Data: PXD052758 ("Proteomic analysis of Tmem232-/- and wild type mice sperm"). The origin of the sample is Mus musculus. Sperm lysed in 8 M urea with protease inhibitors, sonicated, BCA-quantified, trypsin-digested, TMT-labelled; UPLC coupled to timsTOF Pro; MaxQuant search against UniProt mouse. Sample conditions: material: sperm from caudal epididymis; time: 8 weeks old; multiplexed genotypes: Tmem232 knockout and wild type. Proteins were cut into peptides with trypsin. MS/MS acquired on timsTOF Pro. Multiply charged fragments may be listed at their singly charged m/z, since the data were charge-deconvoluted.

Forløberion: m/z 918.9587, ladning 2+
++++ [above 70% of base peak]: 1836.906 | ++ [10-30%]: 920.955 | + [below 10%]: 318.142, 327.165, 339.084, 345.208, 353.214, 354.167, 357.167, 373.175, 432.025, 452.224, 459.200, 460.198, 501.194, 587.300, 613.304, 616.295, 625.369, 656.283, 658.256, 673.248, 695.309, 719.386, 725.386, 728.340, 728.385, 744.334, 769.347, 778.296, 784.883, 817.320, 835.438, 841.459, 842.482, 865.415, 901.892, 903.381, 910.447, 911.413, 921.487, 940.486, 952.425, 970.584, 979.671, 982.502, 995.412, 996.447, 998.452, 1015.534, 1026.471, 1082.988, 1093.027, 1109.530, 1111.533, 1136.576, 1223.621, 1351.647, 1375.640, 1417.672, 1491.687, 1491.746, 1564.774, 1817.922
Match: KEDLELIMTEMEISR
Posterior probability: 0.90
PTMs: none
Molecular formula: C77H133N19O28S2
Monoisotopic mass: 1835.9009 Da
Mass error: +1.1 ppm
Explained intensity: 42%
Taxon: Mus musculus
Neutral mass: 1835.903 Da
Assignments: y7 865.42, y8 996.45, y9 1109.53, y11 1351.65, b3 373.18, b6 728.39, b7 841.46, prec-NH3(2+) 910.45, prec 1836.91